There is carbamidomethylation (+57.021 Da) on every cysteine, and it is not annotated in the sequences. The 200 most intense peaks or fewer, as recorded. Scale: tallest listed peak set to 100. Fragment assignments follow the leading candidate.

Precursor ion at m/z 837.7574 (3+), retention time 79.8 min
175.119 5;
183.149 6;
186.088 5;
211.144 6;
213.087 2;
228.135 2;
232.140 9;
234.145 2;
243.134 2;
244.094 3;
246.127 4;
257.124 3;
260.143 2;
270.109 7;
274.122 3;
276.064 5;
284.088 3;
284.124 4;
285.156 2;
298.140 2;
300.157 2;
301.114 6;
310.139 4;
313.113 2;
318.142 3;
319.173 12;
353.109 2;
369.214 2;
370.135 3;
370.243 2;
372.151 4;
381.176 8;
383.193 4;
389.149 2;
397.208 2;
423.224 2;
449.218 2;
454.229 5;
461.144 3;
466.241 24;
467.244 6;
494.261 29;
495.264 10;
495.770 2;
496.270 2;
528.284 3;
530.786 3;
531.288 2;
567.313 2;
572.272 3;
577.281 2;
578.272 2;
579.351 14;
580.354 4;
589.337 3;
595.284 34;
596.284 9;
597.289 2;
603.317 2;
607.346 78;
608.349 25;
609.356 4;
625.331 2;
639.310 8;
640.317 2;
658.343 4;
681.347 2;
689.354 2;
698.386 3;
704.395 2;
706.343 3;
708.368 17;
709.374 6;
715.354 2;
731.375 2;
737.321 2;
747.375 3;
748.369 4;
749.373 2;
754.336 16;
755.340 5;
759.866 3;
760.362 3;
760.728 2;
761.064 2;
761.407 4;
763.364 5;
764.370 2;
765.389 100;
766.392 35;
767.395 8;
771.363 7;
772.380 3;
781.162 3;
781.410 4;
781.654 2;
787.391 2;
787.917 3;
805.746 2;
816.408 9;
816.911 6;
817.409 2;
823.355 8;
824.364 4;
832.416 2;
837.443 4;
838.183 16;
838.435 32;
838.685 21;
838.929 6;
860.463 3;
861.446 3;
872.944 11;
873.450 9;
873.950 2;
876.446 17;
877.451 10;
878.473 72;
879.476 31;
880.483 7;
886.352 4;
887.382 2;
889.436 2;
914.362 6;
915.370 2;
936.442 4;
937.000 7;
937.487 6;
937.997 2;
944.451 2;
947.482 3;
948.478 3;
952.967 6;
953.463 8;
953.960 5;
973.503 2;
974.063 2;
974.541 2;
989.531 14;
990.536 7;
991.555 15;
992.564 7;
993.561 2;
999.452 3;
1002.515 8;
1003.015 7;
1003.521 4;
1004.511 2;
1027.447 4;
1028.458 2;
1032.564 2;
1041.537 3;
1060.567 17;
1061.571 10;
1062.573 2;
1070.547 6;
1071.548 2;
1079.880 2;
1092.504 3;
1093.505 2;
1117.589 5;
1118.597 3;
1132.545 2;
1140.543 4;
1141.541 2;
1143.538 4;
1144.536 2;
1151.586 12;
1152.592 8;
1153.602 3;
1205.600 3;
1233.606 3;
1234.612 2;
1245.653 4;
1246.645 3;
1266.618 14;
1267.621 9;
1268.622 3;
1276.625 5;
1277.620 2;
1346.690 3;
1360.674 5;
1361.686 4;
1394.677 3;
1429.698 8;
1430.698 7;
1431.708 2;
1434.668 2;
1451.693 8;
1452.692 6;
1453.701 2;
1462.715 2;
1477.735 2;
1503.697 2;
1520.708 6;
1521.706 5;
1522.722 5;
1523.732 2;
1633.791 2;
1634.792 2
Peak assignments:
175.119	y1
183.149	a2
186.088	internal-GQ
211.144	b2
213.087	internal-PD
232.140	y2
243.134	internal-LE
244.094	internal-QD
246.127	internal-CI-CO
257.124	internal-AGQ
270.109	internal-PGD
274.122	internal-CI
276.064	internal-DC
284.124	internal-PDA
300.157	internal-DAL
301.114	internal-GQD
310.139	internal-PPD
319.173	y3
372.151	internal-AGQD
381.176	internal-PPDA
383.193	internal-LPGD
389.149	internal-DCI
397.208	internal-PDAL
423.224	b4
449.218	y4-NH3
454.229	internal-PGDLA
461.144	internal-GQDC
466.241	y4
467.244	y4 M+1
494.261	b5
495.264	b5 M+1
496.270	b5 M+2
579.351	a6
580.354	a6 M+1
589.337	b6-H2O
595.284	y5
596.284	y5 M+1
597.289	y5 M+2
607.346	b6
608.349	b6 M+1
609.356	b6 M+2
704.395	b7
708.368	y6
709.374	y6 M+1
747.375	y7-H2O
748.369	y7-NH3
749.373	y7-NH3 M+1
765.389	y7
766.392	y7 M+1
767.395	y7 M+2
860.463	y8-H2O
861.446	y8-NH3
876.446	b9
877.451	b9 M+1
878.473	y8
879.476	y8 M+1
880.483	y8 M+2
944.451	y18-NH3^2
952.967	y18^2
953.463	y18^2 M+1
953.960	y18^2 M+2
989.531	b10
990.536	b10 M+1
991.555	y9
992.564	y9 M+1
993.561	y9 M+2
1060.567	b11
1061.571	b11 M+1
1062.573	b11 M+2
1117.589	b12
1118.597	b12 M+1
1151.586	y10
1152.592	y10 M+1
1153.602	y10 M+2
1245.653	b13
1266.618	y11
1267.621	y11 M+1
1268.622	y11 M+2
1360.674	b14
1361.686	b14 M+1
1394.677	y12
1434.668	y13-NH3
1451.693	y13
1452.692	y13 M+1
1453.701	y13 M+2
1520.708	b15
1521.706	b15 M+1
1522.722	b15 M+2
1523.732	b15 M+3
1633.791	b16
1634.792	b16 M+1
Call: LPPDALPGDLAGQDCILGLEFSGR
Estimated confidence: confident
Modified residues: only the fixed ones | Elemental formula: C110H175N29O36S | Precursor error: +1.1 ppm | Backbone bonds with an ion: 20 of 23 | Order not fixed by the main ion series: L1-P2, P3-D4, G8-D9

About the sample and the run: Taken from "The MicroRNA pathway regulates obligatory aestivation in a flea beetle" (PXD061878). Taxonomy: Psylliodes chrysocephalus. Conditions of this sample: material: whole body, adult females (pool of 4). The protease used was trypsin. The peptide ions were fragmented by HCD; the mass spectrometer was Q Exactive.